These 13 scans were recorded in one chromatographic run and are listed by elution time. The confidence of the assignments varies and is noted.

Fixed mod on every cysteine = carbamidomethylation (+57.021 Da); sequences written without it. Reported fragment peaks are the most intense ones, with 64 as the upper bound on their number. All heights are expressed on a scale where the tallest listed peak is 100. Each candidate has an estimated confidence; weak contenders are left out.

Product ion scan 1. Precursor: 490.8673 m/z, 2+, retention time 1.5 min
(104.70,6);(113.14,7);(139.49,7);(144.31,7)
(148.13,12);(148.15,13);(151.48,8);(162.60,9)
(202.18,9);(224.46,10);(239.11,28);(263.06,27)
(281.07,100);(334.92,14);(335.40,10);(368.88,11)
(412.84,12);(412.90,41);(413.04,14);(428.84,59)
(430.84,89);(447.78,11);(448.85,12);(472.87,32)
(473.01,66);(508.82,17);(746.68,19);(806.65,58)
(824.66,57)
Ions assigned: nothing assigned
Match: no confident match

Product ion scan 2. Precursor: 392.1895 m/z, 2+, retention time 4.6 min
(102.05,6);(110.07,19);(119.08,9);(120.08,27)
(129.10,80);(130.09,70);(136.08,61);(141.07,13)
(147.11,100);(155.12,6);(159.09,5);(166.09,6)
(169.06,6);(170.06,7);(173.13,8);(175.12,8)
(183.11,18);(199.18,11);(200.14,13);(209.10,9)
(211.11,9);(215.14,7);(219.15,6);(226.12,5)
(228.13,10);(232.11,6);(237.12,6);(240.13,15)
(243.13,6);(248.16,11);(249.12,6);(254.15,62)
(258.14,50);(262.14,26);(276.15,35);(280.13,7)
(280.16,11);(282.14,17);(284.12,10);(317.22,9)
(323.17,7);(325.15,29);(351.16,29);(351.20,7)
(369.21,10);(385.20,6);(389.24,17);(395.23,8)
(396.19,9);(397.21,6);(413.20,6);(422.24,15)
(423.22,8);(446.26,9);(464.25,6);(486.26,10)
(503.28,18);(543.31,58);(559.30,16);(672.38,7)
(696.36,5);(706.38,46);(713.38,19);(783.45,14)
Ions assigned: nothing assigned
Match: no peptide assigned

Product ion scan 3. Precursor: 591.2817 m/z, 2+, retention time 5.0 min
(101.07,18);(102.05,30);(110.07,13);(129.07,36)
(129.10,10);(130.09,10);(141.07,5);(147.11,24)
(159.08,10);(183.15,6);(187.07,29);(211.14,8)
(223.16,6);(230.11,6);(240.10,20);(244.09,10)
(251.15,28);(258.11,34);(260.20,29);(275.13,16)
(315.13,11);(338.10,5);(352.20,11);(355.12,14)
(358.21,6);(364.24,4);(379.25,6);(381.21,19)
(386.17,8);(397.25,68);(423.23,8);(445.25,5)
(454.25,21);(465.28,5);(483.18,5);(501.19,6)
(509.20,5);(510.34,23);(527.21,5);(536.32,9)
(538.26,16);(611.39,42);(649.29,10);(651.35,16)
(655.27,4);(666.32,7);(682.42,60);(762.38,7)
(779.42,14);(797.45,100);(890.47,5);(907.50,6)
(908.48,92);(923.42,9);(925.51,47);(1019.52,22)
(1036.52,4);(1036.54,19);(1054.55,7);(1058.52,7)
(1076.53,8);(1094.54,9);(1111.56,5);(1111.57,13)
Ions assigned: nothing assigned
Match: not identified

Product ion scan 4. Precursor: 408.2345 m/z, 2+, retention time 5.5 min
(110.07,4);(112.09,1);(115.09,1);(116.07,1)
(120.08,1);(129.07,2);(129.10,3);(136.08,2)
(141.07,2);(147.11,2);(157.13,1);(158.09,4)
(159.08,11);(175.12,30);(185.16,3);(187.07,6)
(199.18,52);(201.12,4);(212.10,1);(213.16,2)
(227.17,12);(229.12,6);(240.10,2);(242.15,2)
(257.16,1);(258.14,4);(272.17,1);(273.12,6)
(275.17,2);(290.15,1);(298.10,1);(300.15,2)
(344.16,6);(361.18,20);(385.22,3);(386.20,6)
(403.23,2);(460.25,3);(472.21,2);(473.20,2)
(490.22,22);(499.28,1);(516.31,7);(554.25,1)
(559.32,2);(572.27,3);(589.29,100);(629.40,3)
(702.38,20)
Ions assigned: y5 (589.29), a2 (199.18), y1 (175.12), y4 (490.22), y3 (361.18), y6 (702.38), b2 (227.17), int AD-CO (159.08), int VE (229.12), y2-NH3 (273.12), y3-NH3 (344.16), int AD (187.07), y1-NH3 (158.09), int VE-CO (201.12), int IV-CO (185.16), y5-NH3 (572.27), y4-H2O (472.21), int VEA (300.15), int IV (213.16), y4-NH3 (473.20), y2 (290.15), imm. R-NH3 (112.09)
Match: IIVEADR, strong

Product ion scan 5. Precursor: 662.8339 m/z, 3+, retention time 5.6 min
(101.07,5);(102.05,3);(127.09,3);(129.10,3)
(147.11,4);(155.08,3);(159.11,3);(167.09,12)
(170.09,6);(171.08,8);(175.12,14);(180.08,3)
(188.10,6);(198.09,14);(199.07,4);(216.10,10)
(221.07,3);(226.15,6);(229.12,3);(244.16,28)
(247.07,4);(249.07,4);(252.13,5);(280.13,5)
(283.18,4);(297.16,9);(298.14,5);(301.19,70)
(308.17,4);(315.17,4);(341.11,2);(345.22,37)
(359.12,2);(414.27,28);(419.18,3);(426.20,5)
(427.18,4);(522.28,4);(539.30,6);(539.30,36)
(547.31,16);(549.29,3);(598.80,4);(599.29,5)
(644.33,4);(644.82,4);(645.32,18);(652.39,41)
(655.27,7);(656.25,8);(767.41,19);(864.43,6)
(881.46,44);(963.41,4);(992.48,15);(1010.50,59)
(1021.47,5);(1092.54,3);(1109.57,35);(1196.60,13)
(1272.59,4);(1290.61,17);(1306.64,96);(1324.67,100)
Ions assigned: nothing assigned
Match: no peptide assigned

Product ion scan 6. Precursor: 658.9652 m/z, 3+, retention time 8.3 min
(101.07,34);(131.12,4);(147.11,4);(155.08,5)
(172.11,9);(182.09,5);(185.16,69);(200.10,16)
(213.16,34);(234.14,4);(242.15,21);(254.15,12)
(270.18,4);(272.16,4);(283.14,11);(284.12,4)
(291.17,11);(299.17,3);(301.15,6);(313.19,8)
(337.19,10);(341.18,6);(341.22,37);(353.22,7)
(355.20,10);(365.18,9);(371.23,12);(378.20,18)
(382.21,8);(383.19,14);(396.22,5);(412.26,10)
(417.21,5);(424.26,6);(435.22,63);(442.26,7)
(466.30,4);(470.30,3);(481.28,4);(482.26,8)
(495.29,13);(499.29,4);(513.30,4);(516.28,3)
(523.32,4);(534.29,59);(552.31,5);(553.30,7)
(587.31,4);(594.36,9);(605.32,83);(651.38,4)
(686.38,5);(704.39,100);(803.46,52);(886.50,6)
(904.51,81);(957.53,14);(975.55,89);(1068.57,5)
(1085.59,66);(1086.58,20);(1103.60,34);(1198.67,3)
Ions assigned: nothing assigned
Match: unidentified

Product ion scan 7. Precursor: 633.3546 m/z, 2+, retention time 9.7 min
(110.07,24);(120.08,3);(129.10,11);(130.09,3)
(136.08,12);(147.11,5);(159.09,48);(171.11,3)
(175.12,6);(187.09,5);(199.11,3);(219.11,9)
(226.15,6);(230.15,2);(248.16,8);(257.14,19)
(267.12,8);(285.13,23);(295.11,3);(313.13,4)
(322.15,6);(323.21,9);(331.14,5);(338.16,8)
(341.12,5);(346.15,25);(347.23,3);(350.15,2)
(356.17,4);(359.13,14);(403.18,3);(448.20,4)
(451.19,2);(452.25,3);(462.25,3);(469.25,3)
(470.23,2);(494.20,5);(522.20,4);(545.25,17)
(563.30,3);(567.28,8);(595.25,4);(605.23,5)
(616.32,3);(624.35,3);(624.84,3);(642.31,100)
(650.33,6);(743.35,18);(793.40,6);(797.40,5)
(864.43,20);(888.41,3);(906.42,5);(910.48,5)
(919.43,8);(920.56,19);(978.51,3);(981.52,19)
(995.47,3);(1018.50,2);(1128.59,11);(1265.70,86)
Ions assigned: nothing assigned
Match: no reliable match

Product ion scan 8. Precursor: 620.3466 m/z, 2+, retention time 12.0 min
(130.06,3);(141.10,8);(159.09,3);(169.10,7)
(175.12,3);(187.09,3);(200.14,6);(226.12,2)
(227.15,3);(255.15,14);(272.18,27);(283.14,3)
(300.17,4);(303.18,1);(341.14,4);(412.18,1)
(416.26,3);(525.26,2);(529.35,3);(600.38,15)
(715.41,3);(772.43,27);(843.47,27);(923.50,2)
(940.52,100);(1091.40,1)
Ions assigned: nothing assigned
Match: not identified

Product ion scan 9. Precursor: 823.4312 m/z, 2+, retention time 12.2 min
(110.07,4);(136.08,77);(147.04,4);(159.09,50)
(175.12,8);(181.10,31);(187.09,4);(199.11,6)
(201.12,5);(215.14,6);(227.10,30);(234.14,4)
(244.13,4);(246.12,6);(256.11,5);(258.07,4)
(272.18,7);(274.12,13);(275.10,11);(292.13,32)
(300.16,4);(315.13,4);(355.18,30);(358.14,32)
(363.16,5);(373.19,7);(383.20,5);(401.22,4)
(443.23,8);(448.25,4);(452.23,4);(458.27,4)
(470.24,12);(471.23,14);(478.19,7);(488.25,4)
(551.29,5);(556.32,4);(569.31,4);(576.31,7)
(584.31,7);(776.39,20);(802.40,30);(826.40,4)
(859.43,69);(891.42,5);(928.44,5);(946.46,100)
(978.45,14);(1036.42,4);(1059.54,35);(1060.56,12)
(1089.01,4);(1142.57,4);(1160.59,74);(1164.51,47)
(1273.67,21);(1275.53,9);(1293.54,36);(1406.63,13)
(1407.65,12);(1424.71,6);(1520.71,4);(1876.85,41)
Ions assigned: nothing assigned
Match: no confident match

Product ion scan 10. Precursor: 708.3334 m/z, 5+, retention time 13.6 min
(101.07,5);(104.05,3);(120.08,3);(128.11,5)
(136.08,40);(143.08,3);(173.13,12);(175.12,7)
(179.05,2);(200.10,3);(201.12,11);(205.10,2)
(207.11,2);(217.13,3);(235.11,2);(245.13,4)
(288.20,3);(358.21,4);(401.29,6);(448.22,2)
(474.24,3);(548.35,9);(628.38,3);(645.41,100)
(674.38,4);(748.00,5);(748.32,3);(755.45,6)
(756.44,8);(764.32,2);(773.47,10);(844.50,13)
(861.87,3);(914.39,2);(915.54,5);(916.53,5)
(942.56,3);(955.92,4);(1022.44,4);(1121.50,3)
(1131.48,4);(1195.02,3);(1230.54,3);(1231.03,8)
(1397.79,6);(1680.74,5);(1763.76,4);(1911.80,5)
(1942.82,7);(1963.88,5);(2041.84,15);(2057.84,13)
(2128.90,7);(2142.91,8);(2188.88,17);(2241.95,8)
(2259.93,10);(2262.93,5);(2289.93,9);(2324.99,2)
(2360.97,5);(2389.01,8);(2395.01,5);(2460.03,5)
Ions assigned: y5 (645.41), imm. Y (136.08), y7 (844.50), a2 (173.13), b2 (201.12), y6 (773.47), y4 (548.35), b20 (2389.01), y6-NH3 (756.44), b19 (2241.95), y1 (175.12), y3 (401.29), y8 (915.54), imm. Q (101.07), b19+++ (748.00), b17 (1963.88), b21 (2460.03), int PF (245.13), int PFL (358.21), b15++ (861.87), int AQ (200.10), b19++ (1121.50), int AA (143.08), imm. M (104.05), imm. F (120.08), b21++ (1230.54), int PF-CO (217.13), b20++ (1195.02), y2 (288.20), y5-NH3 (628.38), b20-CH4SO (2324.99), int AY-CO (207.11), int AY (235.11)
Match: VTMDDFLTAHHEMGHIQYDM[Oxidation]AYAAQPFLLR, strong

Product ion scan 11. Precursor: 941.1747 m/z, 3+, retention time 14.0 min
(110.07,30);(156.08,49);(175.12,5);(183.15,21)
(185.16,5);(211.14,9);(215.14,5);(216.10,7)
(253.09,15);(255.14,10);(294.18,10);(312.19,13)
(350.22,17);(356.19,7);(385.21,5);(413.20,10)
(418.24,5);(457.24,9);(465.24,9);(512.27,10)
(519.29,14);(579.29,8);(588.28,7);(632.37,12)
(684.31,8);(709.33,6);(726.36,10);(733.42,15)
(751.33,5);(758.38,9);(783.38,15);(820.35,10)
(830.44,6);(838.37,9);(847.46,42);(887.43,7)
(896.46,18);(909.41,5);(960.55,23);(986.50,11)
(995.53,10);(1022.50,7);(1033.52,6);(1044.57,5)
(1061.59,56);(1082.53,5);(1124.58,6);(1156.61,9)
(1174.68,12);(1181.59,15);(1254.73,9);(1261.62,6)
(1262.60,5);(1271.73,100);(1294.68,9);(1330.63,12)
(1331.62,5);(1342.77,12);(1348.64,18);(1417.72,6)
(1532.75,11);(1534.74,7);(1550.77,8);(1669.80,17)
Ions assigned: nothing assigned
Match: no reliable match

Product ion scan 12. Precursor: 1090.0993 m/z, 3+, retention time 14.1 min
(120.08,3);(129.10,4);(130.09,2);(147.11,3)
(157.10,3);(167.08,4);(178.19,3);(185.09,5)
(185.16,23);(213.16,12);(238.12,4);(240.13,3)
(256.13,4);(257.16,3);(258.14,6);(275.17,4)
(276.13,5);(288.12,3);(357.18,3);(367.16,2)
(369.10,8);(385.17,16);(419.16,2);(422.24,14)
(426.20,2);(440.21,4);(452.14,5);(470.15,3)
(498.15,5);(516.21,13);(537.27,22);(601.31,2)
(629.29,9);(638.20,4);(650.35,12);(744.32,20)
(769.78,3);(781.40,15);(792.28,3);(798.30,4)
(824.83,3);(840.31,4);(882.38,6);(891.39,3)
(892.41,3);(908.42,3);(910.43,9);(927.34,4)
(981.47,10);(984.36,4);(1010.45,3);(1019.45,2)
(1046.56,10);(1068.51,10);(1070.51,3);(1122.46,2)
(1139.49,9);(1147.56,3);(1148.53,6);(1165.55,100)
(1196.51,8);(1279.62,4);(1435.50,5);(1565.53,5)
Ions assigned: nothing assigned
Match: no confident match

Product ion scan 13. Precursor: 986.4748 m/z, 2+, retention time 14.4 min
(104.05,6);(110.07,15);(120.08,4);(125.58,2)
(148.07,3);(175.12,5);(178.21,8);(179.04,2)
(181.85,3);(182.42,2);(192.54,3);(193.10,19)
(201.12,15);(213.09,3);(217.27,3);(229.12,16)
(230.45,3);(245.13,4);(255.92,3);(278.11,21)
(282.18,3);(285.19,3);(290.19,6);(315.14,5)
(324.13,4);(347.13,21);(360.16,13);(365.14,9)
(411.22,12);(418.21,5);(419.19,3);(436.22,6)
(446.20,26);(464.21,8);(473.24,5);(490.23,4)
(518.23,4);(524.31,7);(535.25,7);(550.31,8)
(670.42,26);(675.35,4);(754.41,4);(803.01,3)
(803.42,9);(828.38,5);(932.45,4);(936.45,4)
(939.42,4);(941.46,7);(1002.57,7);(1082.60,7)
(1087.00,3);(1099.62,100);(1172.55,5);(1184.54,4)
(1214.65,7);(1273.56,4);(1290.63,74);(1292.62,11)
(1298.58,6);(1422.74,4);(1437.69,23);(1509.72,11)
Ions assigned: nothing assigned
Match: unidentified

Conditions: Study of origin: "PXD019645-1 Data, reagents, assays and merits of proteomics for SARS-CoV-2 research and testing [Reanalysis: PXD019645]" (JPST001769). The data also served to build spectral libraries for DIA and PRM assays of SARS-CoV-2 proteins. Proteins were proteolysed with trypsin. Acquisition instrument: Orbitrap Fusion Lumos.